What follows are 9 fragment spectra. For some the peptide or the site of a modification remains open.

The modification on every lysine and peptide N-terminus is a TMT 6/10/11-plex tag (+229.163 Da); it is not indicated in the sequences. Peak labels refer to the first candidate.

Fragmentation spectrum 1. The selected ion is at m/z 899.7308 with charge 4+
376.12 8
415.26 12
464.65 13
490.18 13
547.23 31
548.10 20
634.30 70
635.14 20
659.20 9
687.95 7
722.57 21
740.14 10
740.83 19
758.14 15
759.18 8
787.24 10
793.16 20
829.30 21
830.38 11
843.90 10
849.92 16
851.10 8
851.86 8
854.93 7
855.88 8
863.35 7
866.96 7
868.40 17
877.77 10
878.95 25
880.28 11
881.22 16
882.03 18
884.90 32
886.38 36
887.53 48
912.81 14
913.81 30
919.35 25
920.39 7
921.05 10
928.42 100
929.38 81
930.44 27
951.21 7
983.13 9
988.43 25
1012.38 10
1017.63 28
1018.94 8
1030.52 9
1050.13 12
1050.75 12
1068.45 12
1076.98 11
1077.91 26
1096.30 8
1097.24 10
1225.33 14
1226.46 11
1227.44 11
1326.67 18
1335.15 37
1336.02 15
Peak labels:
* 376.12 = y1 +K
* 490.18 = y2 +N
* 547.23 = y3 +G
* 634.30 = y4 +S
* 919.35 = y7 +GDI
* 886.38 = y15 2+
* 1050.13 = y18 2+ +NNV
* 1335.15 = y24 2+
* 659.20 = b4
* 829.30 = b6 +VA
* 928.42 = b7 +V
* 863.35 = b15 2+
* 912.81 = b16 2+ +V
* 1012.38 = b18 2+ +AQ
* 1076.98 = b19 2+ +E
* 635.14 = y4 M+1
* 830.38 = b6 M+1
* 920.39 = y7 M+1
Candidates: {"SNEVVAVPTNGTVNNVAQEPVNTLGDISGNK": "90%"}
PTMs: only the fixed ones
Calculated mass: 3594.8895 Da
Share of listed intensity explained: 37%
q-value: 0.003
Taxon: Homo sapiens
Measured neutral mass: 3594.894 Da
Order not fixed by the main ion series: S1-V4, V5-A6, P8-V13, A17-Q18, P20-L24, G25-I27

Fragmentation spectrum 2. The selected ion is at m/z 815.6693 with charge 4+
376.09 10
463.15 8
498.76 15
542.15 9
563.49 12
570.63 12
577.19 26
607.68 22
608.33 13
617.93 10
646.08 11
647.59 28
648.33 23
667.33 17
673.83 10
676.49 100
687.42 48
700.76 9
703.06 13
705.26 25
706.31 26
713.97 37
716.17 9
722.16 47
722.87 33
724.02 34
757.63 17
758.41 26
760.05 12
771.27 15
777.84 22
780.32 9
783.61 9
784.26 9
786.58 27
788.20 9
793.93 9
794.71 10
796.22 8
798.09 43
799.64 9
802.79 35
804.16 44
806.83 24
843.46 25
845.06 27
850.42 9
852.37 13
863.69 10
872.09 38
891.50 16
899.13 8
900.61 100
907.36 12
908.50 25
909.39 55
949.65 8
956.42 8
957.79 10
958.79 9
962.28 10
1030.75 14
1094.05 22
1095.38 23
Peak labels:
* 376.09 = y1 +K
* 463.15 = y2 +S
* 577.19 = y3 +N
* 705.26 = y4 +Q
* 804.16 = y5 +V
* 722.16 = y11 2+
* 850.42 = y13 2+ +QQ
* 907.36 = y14 2+ +N
* 771.27 = b5
* 845.06 = b14 2+
* 909.39 = b15 2+ +Q
* 957.79 = y15 2+ or b16 2+
Candidates: {"VLNSQSESSALTNQQPQNNGEVQNSK": "99%"}
PTMs: only the fixed ones
Calculated mass: 3258.6482 Da
Share of listed intensity explained: 21%
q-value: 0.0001
Taxon: Homo sapiens
Measured neutral mass: 3258.648 Da
Order not fixed by the main ion series: V1-Q5, S6-T12, P16-E21

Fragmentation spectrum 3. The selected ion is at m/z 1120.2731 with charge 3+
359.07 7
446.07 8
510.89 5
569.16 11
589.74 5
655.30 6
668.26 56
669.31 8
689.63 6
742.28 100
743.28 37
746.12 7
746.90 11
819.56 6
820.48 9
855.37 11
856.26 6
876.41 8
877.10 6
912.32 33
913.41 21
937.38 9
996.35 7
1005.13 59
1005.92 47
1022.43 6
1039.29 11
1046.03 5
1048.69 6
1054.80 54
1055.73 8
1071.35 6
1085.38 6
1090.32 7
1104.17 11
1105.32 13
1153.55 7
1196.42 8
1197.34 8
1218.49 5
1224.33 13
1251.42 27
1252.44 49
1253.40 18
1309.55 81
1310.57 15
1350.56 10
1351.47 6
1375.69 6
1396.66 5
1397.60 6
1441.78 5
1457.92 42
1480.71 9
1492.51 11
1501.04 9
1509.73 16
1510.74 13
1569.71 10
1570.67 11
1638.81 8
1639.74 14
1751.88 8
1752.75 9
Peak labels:
* 359.07 = y3 +PSR
* 446.07 = y4 +S
* 742.28 = y7 +PQA
* 855.37 = y8 +L
* 912.32 = y9 +G
* 1251.42 = y12 +EPL
* 1350.56 = y13 +V
* 569.16 = b4
* 668.26 = b5 +V
* 937.38 = b8 +PTA
* 1196.42 = b11 +TSA
* 1309.55 = b12 +L
* 655.30 = b12 2+
* 1396.66 = b13 +S
* 1509.73 = b14 +L
* 1638.81 = b15 +E
* 1751.88 = b16 +L
* 876.41 = b16 2+
* 1005.13 = b18 2+ +QE
* 1054.80 = b19 2+ +V
* 1224.33 = b22 2+ +EPL
* 1252.44 = b23 2+ +G
* 1501.04 = b28 2+
* 669.31 = b5 M+1
* 743.28 = y7 M+1
* 856.26 = y8 M+1
* 913.41 = y9 M+1
* 1310.57 = b12 M+1
* 1351.47 = y13 M+1
* 1397.60 = b13 M+1
* 1510.74 = b14 M+1
* 1752.75 = b16 M+1
Candidates: {"GPGQVPTATSALSLELQEVEPLGLPQASPSR": "99%"}
PTMs: only the fixed ones
Calculated mass: 3357.7983 Da
Share of listed intensity explained: 69%
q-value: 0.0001
Taxon: Homo sapiens
Measured neutral mass: 3357.797 Da
Order not fixed by the main ion series: G1-Q4, P6-A8, T9-A11, Q17-E18, E20-L22, P25-A27, P29-R31

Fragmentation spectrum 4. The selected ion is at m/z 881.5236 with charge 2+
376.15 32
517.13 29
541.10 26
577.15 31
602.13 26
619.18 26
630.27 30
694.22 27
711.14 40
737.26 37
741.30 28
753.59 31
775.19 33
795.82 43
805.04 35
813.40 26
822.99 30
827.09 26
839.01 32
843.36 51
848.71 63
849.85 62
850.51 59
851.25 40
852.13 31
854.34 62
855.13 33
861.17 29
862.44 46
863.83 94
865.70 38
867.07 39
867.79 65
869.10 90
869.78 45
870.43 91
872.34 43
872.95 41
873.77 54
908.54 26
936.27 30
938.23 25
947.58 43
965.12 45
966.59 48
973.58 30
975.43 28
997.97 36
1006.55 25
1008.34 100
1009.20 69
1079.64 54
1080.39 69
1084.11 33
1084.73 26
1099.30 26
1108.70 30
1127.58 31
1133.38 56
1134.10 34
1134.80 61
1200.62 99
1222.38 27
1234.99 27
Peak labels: nothing assigned
Candidates: unassigned
Measured neutral mass: 1761.033 Da

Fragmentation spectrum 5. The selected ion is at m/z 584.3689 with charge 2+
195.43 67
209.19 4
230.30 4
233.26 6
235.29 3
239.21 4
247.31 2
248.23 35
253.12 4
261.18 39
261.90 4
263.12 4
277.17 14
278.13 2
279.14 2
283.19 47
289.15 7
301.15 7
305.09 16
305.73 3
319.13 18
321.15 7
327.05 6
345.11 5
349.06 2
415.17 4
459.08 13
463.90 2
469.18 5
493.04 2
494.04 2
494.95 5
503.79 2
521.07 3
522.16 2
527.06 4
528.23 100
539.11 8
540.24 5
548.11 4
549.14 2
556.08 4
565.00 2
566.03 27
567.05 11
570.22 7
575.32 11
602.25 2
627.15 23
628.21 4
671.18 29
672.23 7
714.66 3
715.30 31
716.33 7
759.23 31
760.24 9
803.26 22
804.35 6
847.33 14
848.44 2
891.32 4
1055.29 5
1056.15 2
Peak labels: nothing assigned
Candidates: unidentified
Measured neutral mass: 1166.723 Da

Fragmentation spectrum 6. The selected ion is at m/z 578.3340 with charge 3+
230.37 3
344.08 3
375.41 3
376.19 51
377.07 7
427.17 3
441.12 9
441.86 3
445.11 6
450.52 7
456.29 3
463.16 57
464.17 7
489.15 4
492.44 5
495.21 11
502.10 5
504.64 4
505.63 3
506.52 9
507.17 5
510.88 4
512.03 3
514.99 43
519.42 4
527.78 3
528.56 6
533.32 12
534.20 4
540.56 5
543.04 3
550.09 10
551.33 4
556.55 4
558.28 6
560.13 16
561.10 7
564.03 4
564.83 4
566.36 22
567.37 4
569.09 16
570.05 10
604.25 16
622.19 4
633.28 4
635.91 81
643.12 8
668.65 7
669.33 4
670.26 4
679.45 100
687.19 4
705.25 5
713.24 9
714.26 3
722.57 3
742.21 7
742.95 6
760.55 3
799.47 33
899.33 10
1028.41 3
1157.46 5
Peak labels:
* 376.19 = y1 +K
* 463.16 = y2 +S
* 705.25 = y4 +EL
* 713.24 = b5
* 899.33 = b6 +W
* 1028.41 = b7 +E
* 514.99 = b7 2+
* 1157.46 = b8 +E
* 635.91 = b9 2+ +L
* 679.45 = b10 2+ +S
* 445.11 = y2-H2O
* 558.28 = y3-H2O
* 441.12 = b6-H2O 2+
* 377.07 = y1 M+1
* 464.17 = y2 M+1
* 714.26 = b5 M+1
Candidates: {"TLAPTWEELSK": "90%"}
PTMs: only the fixed ones
Calculated mass: 1731.9813 Da
Share of listed intensity explained: 56%
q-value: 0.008
Taxon: Homo sapiens
Measured neutral mass: 1731.980 Da
Order not fixed by the main ion series: T1-T5

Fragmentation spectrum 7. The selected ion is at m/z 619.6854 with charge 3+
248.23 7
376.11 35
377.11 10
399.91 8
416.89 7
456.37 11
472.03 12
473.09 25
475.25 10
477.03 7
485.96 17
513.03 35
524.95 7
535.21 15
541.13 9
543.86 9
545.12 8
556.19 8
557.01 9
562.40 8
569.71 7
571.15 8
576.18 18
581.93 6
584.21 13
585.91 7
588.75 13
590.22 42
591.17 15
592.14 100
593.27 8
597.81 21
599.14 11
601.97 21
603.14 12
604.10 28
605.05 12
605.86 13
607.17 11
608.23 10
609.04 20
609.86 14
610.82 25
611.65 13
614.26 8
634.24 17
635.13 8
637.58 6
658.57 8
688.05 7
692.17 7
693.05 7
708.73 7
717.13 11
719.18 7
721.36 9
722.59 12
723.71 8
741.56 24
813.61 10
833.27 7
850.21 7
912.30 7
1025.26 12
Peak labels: nothing assigned
Candidates: unknown
Measured neutral mass: 1856.034 Da

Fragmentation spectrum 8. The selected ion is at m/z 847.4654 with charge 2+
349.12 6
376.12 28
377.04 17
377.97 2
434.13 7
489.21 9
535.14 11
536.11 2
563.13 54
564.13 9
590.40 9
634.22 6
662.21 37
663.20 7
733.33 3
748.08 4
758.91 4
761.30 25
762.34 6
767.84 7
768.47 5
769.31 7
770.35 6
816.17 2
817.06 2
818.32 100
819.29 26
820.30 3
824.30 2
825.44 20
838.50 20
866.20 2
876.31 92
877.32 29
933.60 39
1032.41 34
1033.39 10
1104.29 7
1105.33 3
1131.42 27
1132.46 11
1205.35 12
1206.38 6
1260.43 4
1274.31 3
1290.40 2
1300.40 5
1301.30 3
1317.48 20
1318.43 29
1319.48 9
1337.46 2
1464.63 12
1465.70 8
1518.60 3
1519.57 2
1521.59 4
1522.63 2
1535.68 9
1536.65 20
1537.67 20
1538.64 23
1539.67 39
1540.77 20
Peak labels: nothing assigned
Candidates: not identified
Measured neutral mass: 1692.916 Da

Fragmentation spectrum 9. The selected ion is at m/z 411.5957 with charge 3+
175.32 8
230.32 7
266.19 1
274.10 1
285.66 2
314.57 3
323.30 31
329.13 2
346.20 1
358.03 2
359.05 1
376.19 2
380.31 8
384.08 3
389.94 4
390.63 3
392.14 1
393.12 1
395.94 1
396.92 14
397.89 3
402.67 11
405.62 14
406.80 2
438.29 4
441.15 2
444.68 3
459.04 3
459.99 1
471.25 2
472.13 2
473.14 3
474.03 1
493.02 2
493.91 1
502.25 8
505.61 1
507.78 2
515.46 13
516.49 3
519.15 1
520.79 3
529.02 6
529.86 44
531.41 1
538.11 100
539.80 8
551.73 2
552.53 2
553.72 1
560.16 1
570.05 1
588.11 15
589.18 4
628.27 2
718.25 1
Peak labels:
* 376.19 = y1 +K
* 459.04 = y6 2+
* 405.62 = precursor-H2O 3+
Candidates: {"SRSLSPK": "50%", "something else": "50%"}
Measured neutral mass: 1231.765 Da

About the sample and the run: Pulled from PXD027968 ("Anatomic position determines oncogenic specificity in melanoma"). The origin of the sample is Homo sapiens. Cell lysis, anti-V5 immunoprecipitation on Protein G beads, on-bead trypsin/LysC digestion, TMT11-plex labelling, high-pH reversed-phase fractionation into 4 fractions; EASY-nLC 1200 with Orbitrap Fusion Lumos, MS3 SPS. Conditions of this sample: strain: WM3918; material: melanoma cells; genotype: CRKL overexpression; extract: anti-V5 immunoprecipitation; multiplexed groups: V5-tagged CRKL bait (6 replicates) and untagged CRKL control (5 replicates). Digestion was done with trypsin. Instrument: Orbitrap Fusion Lumos (fragmentation by CID). Low-resolution MS/MS; allow 0.5 m/z on fragment masses.